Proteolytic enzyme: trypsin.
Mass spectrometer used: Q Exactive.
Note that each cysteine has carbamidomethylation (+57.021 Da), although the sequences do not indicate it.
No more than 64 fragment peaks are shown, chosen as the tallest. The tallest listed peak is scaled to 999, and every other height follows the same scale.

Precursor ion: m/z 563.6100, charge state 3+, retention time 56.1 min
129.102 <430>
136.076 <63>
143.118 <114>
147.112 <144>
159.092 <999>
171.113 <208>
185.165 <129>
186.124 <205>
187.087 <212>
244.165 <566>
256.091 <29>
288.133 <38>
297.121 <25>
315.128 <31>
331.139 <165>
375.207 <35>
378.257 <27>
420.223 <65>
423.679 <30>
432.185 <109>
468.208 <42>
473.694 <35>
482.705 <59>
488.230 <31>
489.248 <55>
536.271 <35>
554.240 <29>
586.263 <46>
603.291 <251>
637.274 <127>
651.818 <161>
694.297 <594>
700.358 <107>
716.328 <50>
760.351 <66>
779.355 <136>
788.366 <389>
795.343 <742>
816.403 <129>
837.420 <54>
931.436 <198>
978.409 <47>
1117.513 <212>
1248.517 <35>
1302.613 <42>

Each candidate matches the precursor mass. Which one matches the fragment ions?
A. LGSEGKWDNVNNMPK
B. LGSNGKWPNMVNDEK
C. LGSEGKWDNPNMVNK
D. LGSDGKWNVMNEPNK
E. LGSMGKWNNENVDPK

Answer: A
b and y ions matched to peaks: 13 for A, 4 for B, 9 for C, 4 for D and 6 for E.

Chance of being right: 0.99
Peak annotations:
147.11 y1
244.17 y2
375.21 y3
489.25 y4
603.29 y5
816.40 y7
931.44 y8
1117.51 y9
1302.61 y11
651.82 y11++
716.33 y12++
788.37 y14++
171.11 b2
129.10 y1-H2O
586.26 y5-NH3
779.36 y14-H2O++
143.12 a2
186.12 internal-GK
159.09 W immonium
Probable co-eluting peptide: SGWTGGCSWK, 2+, precursor 563.24. Ions: b3 331.14, y3 420.22, b4 432.19, y5 637.27, y6 694.30, y7 795.34